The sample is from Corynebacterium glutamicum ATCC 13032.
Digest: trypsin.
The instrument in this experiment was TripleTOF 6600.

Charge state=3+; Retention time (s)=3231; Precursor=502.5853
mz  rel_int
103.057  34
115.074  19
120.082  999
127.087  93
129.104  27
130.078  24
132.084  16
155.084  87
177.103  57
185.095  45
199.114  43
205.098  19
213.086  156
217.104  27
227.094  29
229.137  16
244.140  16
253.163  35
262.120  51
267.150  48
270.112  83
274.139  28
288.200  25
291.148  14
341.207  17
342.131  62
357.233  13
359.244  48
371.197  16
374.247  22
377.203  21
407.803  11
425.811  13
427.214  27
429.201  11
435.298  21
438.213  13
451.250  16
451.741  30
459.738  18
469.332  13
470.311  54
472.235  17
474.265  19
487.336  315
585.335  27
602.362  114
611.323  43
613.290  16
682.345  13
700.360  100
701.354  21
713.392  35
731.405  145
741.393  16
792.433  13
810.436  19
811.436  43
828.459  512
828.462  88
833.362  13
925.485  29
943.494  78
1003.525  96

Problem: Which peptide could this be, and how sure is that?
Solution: GGFFGPDPEDIRAK (confidence 0.99)

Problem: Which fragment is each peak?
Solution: 120.08 = immonium F, 177.10 = int GF-CO, 205.10 = int GF, 213.09 = int PD, 262.12 = b3, 342.13 = int DPE, 374.25 = y3, 470.31 = y4-NH3, 487.34 = y4, 585.34 = y5-NH3, 602.36 = y5, 713.39 = y6-H2O, 731.41 = y6, 811.44 = y7-NH3, 828.46 = y7, 925.49 = y8-H2O, 943.49 = y8

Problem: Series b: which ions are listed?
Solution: b3.

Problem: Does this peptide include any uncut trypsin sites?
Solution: It contains 1, located after R12.

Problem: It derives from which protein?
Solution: Cytochrome bc1 complex cytochrome b subunit (qcrB, Q79VE9), residues 493 to 506.

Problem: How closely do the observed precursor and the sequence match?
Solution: The m/z should be 502.5843 in theory, so the error is +2.0 ppm.